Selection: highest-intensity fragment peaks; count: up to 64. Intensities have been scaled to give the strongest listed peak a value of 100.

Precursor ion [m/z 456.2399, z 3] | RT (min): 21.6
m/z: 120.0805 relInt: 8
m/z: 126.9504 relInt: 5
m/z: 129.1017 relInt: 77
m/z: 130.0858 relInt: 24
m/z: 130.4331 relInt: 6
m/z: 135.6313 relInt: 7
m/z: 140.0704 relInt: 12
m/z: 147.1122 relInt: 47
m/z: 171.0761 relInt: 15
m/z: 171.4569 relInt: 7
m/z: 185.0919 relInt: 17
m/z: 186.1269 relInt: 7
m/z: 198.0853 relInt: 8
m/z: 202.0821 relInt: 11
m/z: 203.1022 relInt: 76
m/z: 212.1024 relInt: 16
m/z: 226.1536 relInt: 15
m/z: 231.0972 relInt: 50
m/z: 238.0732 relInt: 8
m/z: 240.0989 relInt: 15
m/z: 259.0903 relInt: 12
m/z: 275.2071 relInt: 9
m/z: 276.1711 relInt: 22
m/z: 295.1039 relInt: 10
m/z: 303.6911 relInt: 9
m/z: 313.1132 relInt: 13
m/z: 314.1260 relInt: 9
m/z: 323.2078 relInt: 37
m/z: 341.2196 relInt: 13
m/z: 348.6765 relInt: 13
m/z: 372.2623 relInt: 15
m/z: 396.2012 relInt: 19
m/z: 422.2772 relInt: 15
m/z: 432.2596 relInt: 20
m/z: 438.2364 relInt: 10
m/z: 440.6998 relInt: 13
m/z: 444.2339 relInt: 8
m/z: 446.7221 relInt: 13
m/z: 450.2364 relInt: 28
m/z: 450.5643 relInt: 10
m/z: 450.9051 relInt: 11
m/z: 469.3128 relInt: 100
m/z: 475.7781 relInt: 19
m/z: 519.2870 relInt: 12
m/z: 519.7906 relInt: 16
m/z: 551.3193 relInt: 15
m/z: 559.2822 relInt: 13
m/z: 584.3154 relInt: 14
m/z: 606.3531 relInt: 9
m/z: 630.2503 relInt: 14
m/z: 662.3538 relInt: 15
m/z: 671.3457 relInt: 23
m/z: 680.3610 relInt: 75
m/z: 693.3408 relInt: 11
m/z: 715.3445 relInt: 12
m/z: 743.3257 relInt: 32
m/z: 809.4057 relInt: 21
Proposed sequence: QSNSSSGLHPPKK
Posterior probability: 99%
Alternative assignments: none in contention
Elemental formula: C57H95N19O20
Precursor mass error: -1.6 ppm
Matched intensity: 43%
Bonds covered: 8 of 12
From protein: DmX-like protein 1 (DMXL1, Q9Y485)
Position in protein: 1268-1280
Protein's organism: Homo sapiens
Precursor neutral mass: 1365.698 Da
Order taken from the database: Q1-N3, S6-L8
Marked peaks: 129.1017: y1-H2O | 130.0858: y1-NH3 | 147.1122: y1 | 198.0853: b2-H2O | 275.2071: y2 | 303.6911: y5 2+ | 313.1132: b3-NH3 | 323.2078: int(PPK) | 372.2623: y3 | 432.2596: y8 2+ | 440.6998: b9-H2O 2+ | 450.2364: prec-H2O 3+ | 450.5643: prec-NH3 3+ | 469.3128: y4 | 475.7781: y9 2+ | 519.2870: y10 2+ | 630.2503: b7-H2O | 743.3257: b8-H2O
Another precursor seems to contribute: TEEEFKK [z=2] - 231.0972: b2 | 422.2772: y3 | 551.3193: y4 | 680.3610: y5 | 809.4057: y6

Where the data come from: The sample material stems from Homo sapiens. Recorded for this sample: material: retinal pigment epithelium, organelle-enriched fraction; clinical group: no AMD (Minnesota Grading System stage 1). Protease: trypsin. The instrument was Orbitrap Fusion Lumos.